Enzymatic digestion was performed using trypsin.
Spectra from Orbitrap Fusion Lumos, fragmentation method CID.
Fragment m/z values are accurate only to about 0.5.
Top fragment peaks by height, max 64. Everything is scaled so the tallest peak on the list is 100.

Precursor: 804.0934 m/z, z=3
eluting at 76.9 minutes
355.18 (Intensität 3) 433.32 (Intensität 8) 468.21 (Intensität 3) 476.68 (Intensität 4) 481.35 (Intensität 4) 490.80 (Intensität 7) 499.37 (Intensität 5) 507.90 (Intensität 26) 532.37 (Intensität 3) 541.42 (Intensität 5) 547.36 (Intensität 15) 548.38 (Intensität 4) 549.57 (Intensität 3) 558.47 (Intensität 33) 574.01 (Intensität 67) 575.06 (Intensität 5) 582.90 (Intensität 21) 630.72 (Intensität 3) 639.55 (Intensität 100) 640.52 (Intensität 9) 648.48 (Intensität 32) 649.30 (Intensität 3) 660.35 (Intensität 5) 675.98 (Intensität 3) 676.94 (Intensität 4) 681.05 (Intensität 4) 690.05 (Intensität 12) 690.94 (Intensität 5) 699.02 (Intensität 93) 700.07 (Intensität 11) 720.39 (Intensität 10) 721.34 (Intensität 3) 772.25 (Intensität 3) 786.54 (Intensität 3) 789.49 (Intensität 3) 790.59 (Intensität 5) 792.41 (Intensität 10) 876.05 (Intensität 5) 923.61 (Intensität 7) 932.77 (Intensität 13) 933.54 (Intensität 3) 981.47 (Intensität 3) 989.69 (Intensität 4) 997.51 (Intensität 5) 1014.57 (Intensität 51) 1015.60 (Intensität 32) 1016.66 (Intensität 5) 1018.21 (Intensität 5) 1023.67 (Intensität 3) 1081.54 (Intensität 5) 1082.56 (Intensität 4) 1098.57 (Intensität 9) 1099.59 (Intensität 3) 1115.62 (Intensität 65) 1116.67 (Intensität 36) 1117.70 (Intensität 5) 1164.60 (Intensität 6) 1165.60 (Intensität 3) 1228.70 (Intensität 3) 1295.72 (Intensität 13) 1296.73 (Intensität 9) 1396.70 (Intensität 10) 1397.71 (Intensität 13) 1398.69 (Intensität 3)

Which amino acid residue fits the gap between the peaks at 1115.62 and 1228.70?
With a residue mass of 113.08, leucine or isoleucine (L/I) matches the gap of 113.08.

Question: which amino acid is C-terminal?
Lysine, i.e. K.

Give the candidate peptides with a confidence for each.
* [TMT6plex]-M[Oxidation]AGTNPYTTITPQEINGK[TMT6plex] (confidence 99%)

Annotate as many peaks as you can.
y2 at 433.32, y3 at 547.36, y4 at 660.35, y5 at 789.49, y7 at 1014.57, y7(2+) at 507.90, y8 at 1115.62, y8(2+) at 558.47, y9 at 1228.70, b5 at 720.39, b8 at 1081.54, b10 at 1295.72, b10(2+) at 648.48, b11 at 1396.70, b11(2+) at 699.02, b14(2+) at 876.05, b15(2+) at 932.77, b16(2+) at 989.69, y8-NH3 at 1098.57, b9-H2O at 1164.60, b9-H2O(2+) at 582.90, b10-H2O(2+) at 639.55, b11-H2O(2+) at 690.05, b15-H2O(2+) at 923.61, y3 isotope at 548.38, b5 isotope at 721.34, y7 isotope at 1015.60, b8 isotope at 1082.56, y8-NH3 isotope at 1099.59, y8 isotope at 1116.67, b10 isotope at 1296.73

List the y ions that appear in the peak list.
y2, y3, y4, y5, y7, y8 and y9.